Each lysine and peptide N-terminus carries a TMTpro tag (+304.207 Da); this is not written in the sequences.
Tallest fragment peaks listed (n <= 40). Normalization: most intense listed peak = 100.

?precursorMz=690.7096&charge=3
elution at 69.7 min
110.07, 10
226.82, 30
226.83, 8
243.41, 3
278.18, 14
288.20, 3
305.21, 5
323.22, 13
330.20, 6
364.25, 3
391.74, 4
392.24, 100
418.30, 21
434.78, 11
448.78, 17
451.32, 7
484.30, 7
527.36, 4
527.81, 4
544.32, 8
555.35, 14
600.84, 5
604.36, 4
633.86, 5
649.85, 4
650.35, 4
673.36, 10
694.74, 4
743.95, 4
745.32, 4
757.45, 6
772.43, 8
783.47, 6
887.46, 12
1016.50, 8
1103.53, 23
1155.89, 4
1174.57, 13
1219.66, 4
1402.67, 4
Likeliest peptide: LHLDLASEDVEQQIR
Match confidence: medium
Other possibilities: LHLDLASEDVEQQLR (very low)
The sequence fits with Ile and with Leu.
Assignments for the first candidate: 392.24 -> b4²⁺, 1103.53 -> y9, 418.30 -> b1, 448.78 -> b5²⁺, 278.18 -> b2²⁺, 555.35 -> b2, 1174.57 -> y10, 887.46 -> y7, 110.07 -> imm(H), 673.36 -> y5, 544.32 -> y4, 772.43 -> y6, 1016.50 -> y8, 484.30 -> b6²⁺, 783.47 -> b4, 305.21 -> intact tag, 650.35 -> b9²⁺ isotope, 527.81 -> b7²⁺, 1402.67 -> y12, 649.85 -> b9²⁺, 527.36 -> a2, 288.20 -> y2

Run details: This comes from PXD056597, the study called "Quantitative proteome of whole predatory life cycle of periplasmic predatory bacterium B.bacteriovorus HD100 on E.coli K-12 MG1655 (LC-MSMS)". The sample was taken from Bdellovibrio bacteriovorus HD100. Sample details: strain: HD100 and K-12 MG1655; material: cell pellet; genotype: wild type; medium: Ca/HEPES buffer. The sample was digested using trypsin. MS/MS acquired on Orbitrap Fusion Lumos.